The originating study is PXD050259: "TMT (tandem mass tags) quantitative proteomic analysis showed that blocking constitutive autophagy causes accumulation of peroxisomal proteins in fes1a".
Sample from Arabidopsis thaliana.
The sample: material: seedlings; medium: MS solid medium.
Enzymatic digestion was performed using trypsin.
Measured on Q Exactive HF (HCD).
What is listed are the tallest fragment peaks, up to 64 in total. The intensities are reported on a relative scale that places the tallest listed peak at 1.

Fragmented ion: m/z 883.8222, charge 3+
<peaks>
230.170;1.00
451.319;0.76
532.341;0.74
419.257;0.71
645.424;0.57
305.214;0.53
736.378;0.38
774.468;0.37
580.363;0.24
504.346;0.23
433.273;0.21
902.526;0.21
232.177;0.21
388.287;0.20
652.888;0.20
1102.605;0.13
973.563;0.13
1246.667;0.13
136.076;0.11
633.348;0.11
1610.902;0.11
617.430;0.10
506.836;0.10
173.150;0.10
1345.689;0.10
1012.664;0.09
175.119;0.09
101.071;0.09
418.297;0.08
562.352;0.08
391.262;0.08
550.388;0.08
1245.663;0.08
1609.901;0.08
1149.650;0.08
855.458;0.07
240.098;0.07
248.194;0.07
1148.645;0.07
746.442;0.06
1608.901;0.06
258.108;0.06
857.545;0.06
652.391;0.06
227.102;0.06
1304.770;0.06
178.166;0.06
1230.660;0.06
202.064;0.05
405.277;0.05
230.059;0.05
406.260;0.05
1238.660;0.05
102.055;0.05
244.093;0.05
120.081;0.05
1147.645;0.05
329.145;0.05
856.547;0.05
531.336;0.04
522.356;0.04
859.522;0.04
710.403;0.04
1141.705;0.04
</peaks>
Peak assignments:
y1 451.319
y2 580.363
y3 1012.664
y3(2+) 506.836
y4 1141.705
y5 1304.770
y5(2+) 652.888
y6(2+) 710.403
b1 419.257
b2 532.341
b3 645.424
b4 774.468
b5 902.526
b6 973.563
b7 1102.605
b8 1230.660
b9 1345.689
y2-H2O 562.352
a1 391.262
a2 504.346
a3 617.430
internal-EQ-H2O 240.098
internal-QD 244.093
internal-EQ 258.108
internal-EQA 329.145
imm. Q 101.071
imm. E 102.055
imm. Y 136.076
whole tag 305.214
Matches:
  [TMTpro]-NLIEQAEQDYEK[TMTpro]EK[TMTpro] (99%)
Modifications: a TMTpro tag on the N-terminus, a TMTpro tag on K12 and a TMTpro tag on K14
Molecular formula: C98[13C]21H192N22[15N]6O38
Calculated mass: 2648.4479 Da
Bond coverage: 13 of 13
Observed mass: 2648.445 Da
Order taken from the database: none